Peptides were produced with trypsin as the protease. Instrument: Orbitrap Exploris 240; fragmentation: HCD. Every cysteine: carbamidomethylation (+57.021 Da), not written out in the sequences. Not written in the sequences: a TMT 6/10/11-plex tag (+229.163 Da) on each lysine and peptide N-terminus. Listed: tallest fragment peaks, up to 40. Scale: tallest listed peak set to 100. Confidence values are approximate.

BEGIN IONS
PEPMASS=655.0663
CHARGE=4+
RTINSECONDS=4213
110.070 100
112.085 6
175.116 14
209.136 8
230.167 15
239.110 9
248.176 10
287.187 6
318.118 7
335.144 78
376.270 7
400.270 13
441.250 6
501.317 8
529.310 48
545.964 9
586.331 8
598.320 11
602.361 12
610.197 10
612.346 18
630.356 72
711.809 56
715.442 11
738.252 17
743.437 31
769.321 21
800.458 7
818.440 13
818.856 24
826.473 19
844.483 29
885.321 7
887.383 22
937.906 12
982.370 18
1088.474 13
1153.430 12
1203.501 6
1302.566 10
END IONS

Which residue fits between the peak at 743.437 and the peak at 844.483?
For a gap of 101.046, the match is threonine (T), with residue mass 101.048.

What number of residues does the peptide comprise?
Number of residues: 20.

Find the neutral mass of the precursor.
2616.236 Da, calculated as (m/z − 1.00728) × 4.

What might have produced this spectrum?
GLETLTHVDLRGNPFQCDCR
Chance of being right: 99%

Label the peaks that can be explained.
110.070 [Imm-H], 112.085 [Imm-R-NH3], 175.116 [y1], 230.167 [cleaved tag], 239.110 [int. TH], 287.187 [b1], 318.118 [y2-NH3], 335.144 [y2], 400.270 [b2], 441.250 [int. LRGN], 501.317 [a3], 529.310 [b3], 545.964 [b13^3], 598.320 [b9^2], 602.361 [a4], 610.197 [y4], 612.346 [b4-H2O], 630.356 [b4], 711.809 [y11^2], 715.442 [a5], 738.252 [y5], 743.437 [b5], 769.321 [y12^2], 818.440 [b13^2], 818.856 [y13^2], 826.473 [b6-H2O], 844.483 [b6], 885.321 [y6], 887.383 [y14^2], 937.906 [y15^2], 982.370 [y7], 1153.430 [y9]